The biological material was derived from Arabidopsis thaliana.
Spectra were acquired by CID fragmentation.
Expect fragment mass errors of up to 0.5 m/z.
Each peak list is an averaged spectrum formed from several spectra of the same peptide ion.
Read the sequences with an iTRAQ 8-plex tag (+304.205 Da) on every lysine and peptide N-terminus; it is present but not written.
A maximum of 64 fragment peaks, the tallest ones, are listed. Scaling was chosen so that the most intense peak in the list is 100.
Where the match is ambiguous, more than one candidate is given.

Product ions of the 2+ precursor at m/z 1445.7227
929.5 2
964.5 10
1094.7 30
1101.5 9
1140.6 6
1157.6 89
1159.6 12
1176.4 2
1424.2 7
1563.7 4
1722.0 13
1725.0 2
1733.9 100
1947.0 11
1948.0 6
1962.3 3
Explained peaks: y_10 (1157.6); y_14 (1563.7); b_6 (964.5); b_7 +H (1101.5); b_13 (1733.9); y_10-NH3 (1140.6)
Match: AQEEMAHLLYGADPDVVQPM(ox)TVR
ID confidence: 60%